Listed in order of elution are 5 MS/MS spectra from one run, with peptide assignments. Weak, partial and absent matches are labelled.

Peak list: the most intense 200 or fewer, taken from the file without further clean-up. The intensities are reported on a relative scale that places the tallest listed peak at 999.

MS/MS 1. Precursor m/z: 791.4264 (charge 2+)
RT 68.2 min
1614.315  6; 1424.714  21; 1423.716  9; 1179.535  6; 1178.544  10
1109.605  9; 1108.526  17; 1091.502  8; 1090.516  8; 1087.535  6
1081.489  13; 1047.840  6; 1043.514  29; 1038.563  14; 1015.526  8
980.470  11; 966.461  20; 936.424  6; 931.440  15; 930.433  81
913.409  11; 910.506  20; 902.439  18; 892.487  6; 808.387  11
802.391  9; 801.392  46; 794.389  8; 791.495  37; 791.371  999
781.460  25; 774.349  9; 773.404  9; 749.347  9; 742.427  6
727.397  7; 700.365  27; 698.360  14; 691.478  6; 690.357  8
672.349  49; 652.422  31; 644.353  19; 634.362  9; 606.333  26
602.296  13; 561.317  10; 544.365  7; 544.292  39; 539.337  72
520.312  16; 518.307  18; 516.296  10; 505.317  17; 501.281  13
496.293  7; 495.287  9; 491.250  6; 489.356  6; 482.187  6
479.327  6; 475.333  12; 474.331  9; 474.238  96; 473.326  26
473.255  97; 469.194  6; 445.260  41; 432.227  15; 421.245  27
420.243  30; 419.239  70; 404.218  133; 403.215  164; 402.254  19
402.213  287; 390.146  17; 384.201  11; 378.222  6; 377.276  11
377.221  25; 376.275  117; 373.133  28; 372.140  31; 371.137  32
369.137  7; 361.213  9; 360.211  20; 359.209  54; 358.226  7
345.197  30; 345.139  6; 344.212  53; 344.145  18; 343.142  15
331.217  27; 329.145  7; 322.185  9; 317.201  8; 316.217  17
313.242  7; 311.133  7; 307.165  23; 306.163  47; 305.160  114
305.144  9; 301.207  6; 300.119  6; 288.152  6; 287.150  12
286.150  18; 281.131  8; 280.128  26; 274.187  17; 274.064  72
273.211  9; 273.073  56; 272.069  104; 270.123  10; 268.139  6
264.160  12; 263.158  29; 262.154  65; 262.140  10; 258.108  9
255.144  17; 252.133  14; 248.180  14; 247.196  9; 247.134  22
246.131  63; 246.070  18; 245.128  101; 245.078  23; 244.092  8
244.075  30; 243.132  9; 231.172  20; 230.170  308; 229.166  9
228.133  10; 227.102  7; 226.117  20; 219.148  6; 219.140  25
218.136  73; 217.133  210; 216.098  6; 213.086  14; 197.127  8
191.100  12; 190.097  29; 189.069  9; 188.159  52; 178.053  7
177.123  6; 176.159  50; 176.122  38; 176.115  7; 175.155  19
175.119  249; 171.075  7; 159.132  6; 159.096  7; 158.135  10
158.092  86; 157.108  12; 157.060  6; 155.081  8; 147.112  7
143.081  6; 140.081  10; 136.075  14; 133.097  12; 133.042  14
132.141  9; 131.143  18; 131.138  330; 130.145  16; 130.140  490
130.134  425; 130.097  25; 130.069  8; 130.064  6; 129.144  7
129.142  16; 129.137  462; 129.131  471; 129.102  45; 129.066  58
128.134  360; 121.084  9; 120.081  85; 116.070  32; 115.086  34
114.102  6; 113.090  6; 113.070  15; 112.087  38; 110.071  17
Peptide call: (+229.16)-NEAQEEIYK(+229.16)
How sure: confident
Fragment ions: reporter at 128.134 | reporter at 129.131 | reporter at 129.137 | reporter at 129.142 | reporter at 129.144 | reporter at 130.134 | reporter at 130.140 | reporter at 130.145 | reporter at 131.138 | reporter at 131.143 | reporter iso1 at 132.141 | immonium Y at 136.075 | cleaved tag at 230.170 | cleaved tag iso1 at 231.172 | a_1 at 316.217 | b_1 at 344.212 | y_1 at 376.275 | y_1 iso1 at 377.276 | a_2 at 445.260 | b_2 at 473.255 | a_3 at 516.296 | y_2 at 539.337 | b_3 at 544.292 | a_4 at 644.353 | y_3 at 652.422 | b_4 at 672.349 | y_4 at 781.460 | b_5 at 801.392 | b_5 iso1 at 802.391 | y_5-H2O at 892.487 | a_6 at 902.439 | y_5 at 910.506 | b_6-NH3 at 913.409 | b_6 at 930.433 | b_6 iso1 at 931.440 | a_7 at 1015.526 | y_6 at 1038.563 | b_7 at 1043.514 | y_7 at 1109.605

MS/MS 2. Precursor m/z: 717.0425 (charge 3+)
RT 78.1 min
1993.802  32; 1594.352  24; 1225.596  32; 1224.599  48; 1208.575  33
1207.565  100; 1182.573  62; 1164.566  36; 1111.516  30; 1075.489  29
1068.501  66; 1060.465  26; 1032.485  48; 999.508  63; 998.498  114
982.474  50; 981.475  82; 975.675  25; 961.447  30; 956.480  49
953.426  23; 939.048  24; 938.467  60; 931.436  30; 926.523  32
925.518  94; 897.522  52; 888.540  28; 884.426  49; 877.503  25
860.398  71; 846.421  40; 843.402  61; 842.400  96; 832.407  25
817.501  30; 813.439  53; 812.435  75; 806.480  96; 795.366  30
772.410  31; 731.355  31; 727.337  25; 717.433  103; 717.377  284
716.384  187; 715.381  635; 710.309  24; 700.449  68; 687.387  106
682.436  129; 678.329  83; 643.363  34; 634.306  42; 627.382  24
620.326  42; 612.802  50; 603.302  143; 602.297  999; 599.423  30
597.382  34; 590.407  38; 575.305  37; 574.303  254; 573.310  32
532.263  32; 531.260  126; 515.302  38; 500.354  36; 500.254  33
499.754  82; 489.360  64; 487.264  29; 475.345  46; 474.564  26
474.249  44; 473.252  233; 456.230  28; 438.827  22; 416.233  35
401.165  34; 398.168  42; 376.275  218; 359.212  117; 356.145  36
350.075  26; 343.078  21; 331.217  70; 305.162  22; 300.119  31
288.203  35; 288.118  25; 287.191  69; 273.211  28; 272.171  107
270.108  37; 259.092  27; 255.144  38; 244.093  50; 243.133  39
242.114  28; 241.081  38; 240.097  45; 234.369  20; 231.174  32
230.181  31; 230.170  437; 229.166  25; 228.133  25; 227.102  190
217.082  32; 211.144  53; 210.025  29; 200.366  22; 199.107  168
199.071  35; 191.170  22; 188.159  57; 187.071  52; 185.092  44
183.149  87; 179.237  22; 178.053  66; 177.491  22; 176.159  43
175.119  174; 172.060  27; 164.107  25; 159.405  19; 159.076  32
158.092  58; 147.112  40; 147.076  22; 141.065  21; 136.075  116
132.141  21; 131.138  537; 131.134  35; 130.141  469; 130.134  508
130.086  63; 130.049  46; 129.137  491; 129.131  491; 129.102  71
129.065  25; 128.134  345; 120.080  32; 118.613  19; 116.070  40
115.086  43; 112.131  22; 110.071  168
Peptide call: (+229.16)-ENELPLPEPEEQSRPR
How sure: confident
Fragment ions: reporter at 128.134 | reporter at 129.131 | reporter at 129.137 | reporter at 130.134 | reporter at 130.141 | reporter at 131.134 | reporter at 131.138 | reporter iso1 at 132.141 | y_1-NH3 at 158.092 | y_1 at 175.119 | LP-CO internal at 183.149 | PE-CO internal at 199.107 | LP internal at 211.144 | PE internal at 227.102 | cleaved tag at 230.170 | cleaved tag iso1 at 231.174 | EE-H2O internal at 241.081 | EL internal at 243.133 | NE internal at 244.093 | y_2-NH3 at 255.144 | EE internal at 259.092 | y_2 at 272.171 | a_1 at 331.217 | EPE internal at 356.145 | b_1 at 359.212 | b_2-NH3 at 456.230 | b_2 at 473.252 | y_8 2+ at 499.754 | y_8 2+ iso1 at 500.254 | y_4 at 515.302 | a_3 at 574.303 | a_3 iso1 at 575.305 | b_3 at 602.297 | b_3 iso1 at 603.302 | y_10 2+ at 612.802 | y_5 at 643.363 | a_4 at 687.387 | b_4 at 715.381 | b_4 iso1 at 716.384 | PEEQSR internal at 727.337 | y_6 at 772.410 | b_5 at 812.435 | b_5 iso1 at 813.439 | y_7-NH3 at 884.426 | a_6 at 897.522 | b_6 at 925.518 | b_6 iso1 at 926.523 | y_8-NH3 at 981.475 | y_8-NH3 iso1 at 982.474 | y_8 at 998.498 | y_8 iso1 at 999.508 | y_10-NH3 at 1207.565 | y_10-NH3 iso1 at 1208.575 | y_10 at 1224.599 | y_10 iso1 at 1225.596

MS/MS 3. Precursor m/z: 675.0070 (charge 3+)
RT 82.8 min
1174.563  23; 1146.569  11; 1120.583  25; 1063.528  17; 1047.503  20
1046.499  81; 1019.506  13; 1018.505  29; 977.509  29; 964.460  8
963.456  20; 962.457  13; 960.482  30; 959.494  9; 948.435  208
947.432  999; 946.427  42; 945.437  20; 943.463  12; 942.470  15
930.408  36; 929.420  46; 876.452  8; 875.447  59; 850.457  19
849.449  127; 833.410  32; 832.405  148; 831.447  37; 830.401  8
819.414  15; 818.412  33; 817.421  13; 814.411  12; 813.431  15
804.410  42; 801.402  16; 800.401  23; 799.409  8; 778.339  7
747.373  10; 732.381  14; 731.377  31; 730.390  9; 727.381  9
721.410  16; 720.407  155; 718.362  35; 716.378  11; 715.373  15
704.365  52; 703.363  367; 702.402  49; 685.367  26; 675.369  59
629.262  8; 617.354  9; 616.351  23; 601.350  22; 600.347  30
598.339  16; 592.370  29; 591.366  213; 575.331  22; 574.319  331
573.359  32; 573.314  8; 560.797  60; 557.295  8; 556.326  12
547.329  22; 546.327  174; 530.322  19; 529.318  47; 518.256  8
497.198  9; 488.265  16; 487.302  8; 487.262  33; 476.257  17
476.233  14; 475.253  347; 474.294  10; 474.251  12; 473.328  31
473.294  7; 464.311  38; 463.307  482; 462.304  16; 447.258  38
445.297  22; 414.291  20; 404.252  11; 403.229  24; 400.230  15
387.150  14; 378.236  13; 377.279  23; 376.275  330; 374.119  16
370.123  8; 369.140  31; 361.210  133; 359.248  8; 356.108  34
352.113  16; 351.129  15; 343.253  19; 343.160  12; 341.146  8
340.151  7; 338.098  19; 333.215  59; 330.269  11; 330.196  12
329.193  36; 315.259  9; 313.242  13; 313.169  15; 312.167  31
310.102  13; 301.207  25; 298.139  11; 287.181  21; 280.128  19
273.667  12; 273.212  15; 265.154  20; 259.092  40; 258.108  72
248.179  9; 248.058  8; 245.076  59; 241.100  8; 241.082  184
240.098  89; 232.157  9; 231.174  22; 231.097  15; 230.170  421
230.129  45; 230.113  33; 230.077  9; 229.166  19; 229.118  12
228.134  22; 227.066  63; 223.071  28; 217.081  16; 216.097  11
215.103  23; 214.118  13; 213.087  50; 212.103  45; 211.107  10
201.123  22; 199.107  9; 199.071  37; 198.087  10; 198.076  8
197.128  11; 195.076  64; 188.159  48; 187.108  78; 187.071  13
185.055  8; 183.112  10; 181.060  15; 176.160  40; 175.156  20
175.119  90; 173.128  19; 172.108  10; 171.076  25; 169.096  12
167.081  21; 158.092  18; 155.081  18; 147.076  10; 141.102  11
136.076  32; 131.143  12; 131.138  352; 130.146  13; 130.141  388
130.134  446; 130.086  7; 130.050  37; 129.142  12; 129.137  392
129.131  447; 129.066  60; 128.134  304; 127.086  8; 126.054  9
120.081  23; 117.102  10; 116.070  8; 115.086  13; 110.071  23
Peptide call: (+229.16)-MNVEEDVQEEQSK(+229.16)
How sure: confident
Fragment ions: reporter at 128.134 | reporter at 129.131 | reporter at 129.137 | reporter at 129.142 | reporter at 130.134 | reporter at 130.141 | reporter at 130.146 | reporter at 131.138 | reporter at 131.143 | DV-CO internal at 187.108 | QS-H2O internal at 198.087 | VE-CO internal at 201.123 | VE-H2O internal at 211.107 | NV internal at 214.118 | DV internal at 215.103 | QS internal at 216.097 | ED-CO internal at 217.081 | ED-H2O internal at 227.066 | VQ internal at 228.134 | VE internal at 229.118 | QE-CO internal at 230.113 | cleaved tag at 230.170 | EE-CO internal at 231.097 | cleaved tag iso1 at 231.174 | y_2 2+ at 232.157 | QE-H2O internal at 240.098 | EE-H2O internal at 241.082 | QE-H2O internal iso1 at 241.100 | ED internal at 245.076 | QE internal at 258.108 | EE internal at 259.092 | y_3-H2O 2+ at 287.181 | a_1 at 333.215 | NVE internal at 343.160 | EED-H2O internal at 356.108 | y_1-NH3 at 359.248 | b_1 at 361.210 | QEE-H2O internal at 369.140 | EED internal at 374.119 | y_1 at 376.275 | y_1 iso1 at 377.279 | QEE internal at 387.150 | y_2-H2O at 445.297 | a_2 at 447.258 | y_2 at 463.307 | y_2 iso1 at 464.311 | b_2 at 475.253 | b_2 iso1 at 476.257 | a_3 at 546.327 | a_3 iso1 at 547.329 | b_3-NH3 at 557.295 | y_3-H2O at 573.359 | b_3 at 574.319 | y_3 at 591.366 | y_3 iso1 at 592.370 | a_4 at 675.369 | y_4-H2O at 702.402 | b_4 at 703.363 | b_4 iso1 at 704.365 | y_4 at 720.407 | y_4 iso1 at 721.410 | a_5 at 804.410 | y_5-H2O at 831.447 | b_5 at 832.405 | b_5 iso1 at 833.410 | y_5 at 849.449 | y_5 iso1 at 850.457 | b_6-H2O at 929.420 | b_6-NH3 at 930.408 | b_6 at 947.432 | b_6 iso1 at 948.435 | y_6-H2O at 959.494 | y_6-NH3 at 960.482 | y_6 at 977.509 | a_7 at 1018.505 | a_7 iso1 at 1019.506 | b_7 at 1046.499 | b_7 iso1 at 1047.503 | a_8 at 1146.569 | b_8 at 1174.563

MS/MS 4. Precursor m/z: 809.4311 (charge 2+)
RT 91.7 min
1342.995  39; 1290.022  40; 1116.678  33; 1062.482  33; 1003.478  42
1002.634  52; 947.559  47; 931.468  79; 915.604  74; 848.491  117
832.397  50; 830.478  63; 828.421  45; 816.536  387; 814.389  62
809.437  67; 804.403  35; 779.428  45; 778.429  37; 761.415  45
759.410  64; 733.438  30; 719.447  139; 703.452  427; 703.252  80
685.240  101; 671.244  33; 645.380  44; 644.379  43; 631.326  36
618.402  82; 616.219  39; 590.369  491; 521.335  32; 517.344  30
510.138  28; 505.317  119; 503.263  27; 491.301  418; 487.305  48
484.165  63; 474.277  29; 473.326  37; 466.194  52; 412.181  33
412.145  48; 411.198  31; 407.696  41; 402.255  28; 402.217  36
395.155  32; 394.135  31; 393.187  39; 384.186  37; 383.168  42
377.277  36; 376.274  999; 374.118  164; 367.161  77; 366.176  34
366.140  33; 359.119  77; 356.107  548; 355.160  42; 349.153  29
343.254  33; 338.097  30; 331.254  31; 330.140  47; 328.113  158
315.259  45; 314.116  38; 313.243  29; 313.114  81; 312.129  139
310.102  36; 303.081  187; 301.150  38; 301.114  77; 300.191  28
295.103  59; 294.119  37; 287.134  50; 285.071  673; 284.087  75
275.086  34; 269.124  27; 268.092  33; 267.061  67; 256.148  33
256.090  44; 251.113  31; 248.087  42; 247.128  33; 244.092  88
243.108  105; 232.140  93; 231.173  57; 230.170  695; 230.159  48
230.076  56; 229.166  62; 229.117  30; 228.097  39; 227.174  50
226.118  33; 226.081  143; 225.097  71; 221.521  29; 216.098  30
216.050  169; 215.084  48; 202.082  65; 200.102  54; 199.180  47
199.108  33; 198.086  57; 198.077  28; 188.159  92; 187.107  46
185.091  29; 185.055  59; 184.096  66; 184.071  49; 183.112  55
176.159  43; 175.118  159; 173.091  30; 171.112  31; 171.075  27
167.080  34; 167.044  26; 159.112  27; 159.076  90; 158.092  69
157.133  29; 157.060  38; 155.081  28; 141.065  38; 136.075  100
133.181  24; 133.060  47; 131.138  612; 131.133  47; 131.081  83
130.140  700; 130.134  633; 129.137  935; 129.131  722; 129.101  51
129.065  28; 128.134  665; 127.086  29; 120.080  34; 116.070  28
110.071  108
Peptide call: not identified

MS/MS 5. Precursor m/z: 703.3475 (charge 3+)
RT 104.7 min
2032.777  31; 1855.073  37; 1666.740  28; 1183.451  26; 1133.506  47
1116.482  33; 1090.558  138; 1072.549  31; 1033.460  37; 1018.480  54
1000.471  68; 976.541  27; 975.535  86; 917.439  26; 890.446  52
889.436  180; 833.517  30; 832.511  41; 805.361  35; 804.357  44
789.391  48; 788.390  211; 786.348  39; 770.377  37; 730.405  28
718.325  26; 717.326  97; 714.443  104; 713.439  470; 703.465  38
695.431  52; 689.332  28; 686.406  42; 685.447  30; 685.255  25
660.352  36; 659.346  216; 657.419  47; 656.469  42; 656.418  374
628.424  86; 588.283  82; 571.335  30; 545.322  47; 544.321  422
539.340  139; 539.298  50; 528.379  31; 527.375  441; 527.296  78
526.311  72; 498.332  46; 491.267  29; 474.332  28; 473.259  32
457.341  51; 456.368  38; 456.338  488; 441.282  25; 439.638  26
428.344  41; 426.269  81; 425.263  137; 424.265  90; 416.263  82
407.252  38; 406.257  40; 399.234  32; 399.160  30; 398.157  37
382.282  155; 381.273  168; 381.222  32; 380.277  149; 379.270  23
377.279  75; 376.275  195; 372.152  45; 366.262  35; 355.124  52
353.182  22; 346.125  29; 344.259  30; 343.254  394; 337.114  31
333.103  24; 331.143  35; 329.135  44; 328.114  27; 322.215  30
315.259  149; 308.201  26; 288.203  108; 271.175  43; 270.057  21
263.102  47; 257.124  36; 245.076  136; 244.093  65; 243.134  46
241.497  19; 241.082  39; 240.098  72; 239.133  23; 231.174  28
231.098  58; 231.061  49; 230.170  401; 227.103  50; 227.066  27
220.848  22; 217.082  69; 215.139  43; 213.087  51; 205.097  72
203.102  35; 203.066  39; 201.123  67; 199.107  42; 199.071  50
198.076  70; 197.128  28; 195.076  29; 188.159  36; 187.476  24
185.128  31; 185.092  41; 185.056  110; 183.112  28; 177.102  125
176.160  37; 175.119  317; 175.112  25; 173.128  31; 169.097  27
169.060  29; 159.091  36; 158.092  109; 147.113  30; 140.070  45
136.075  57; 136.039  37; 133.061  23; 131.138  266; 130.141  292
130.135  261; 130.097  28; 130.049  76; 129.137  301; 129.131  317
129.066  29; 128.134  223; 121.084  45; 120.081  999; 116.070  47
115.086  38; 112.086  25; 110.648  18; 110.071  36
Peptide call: (+229.16)-LLAEGFDDETEDQQLR
How sure: confident
Fragment ions: immonium R-NH3 at 112.086 | immonium F at 120.081 | immonium F iso1 at 121.084 | reporter at 128.134 | reporter at 129.131 | reporter at 129.137 | reporter at 130.135 | reporter at 130.141 | reporter at 131.138 | y_1-NH3 at 158.092 | y_1 at 175.119 | GF-CO internal at 177.102 | LA internal at 185.128 | DD-CO internal at 203.066 | ET-CO internal at 203.102 | GF internal at 205.097 | ET-H2O internal at 213.087 | DE-CO internal at 217.082 | DE-H2O internal at 227.066 | cleaved tag at 230.170 | DD internal at 231.061 | ET internal at 231.098 | cleaved tag iso1 at 231.174 | DQ internal at 244.093 | DE internal at 245.076 | QQ internal at 257.124 | FD internal at 263.102 | y_2-NH3 at 271.175 | y_2 at 288.203 | a_1 at 315.259 | DET-H2O internal at 328.114 | b_1 at 343.254 | b_1 iso1 at 344.259 | DET internal at 346.125 | DQQ internal at 372.152 | y_3-NH3 at 399.234 | y_3 at 416.263 | a_2 at 428.344 | b_2 at 456.338 | b_2 iso1 at 457.341 | y_4-H2O at 526.311 | y_4-NH3 at 527.296 | b_3 at 527.375 | b_3 iso1 at 528.379 | y_4 at 544.321 | y_4 iso1 at 545.322 | a_4 at 628.424 | b_4 at 656.418 | b_4 iso1 at 657.419 | y_5 at 659.346 | y_5 iso1 at 660.352 | a_5 at 685.447 | b_5-H2O at 695.431 | b_5 at 713.439 | b_5 iso1 at 714.443 | y_6-H2O at 770.377 | y_6 at 788.390 | y_6 iso1 at 789.391 | y_7 at 889.436 | y_7 iso1 at 890.446 | b_7 at 975.535 | b_7 iso1 at 976.541 | y_8-H2O at 1000.471 | y_8 at 1018.480 | b_8-H2O at 1072.549 | b_8 at 1090.558 | y_9-NH3 at 1116.482 | y_9 at 1133.506

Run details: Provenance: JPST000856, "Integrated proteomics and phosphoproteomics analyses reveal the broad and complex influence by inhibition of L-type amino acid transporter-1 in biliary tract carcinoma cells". The material is from Homo sapiens. The sample: strain: KKU-100; material: biliary tract cancer cells; extract: whole proteome. For digestion, trypsin was used. What were the spectra measured on? Q Exactive.